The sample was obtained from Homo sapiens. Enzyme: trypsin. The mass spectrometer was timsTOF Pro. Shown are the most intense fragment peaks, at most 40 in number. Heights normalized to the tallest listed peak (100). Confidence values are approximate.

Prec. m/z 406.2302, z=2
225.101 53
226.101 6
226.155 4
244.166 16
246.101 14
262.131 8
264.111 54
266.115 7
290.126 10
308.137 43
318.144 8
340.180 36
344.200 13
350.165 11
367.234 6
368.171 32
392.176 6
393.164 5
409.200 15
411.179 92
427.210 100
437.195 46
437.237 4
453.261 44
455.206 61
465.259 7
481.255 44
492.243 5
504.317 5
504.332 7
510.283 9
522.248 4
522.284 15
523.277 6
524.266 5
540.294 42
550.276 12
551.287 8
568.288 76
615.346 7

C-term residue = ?
Lysine (K)

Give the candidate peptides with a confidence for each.
  SHT[Dehydrated]FLPK - strong, 90%

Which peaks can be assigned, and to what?
225.10 b2, 226.16 y2-H2O, 244.17 y2, 290.13 b3-H2O, 308.14 b3, 344.20 internal T[Dehydrated]FL, 350.17 internal HT[Dehydrated]F-H2O, 368.17 internal HT[Dehydrated]F, 427.21 a4, 437.20 b4-H2O, 455.21 b4, 481.26 internal HT[Dehydrated]FL, 504.32 y4, 540.29 a5, 550.28 b5-H2O, 568.29 b5

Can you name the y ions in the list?
y2 and y4.

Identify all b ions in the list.
b2, b3, b4 and b5.

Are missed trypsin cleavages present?
No missed sites.

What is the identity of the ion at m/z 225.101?
At m/z 225.101: b2, corresponding to the first 2 residues (SH), charge 1+.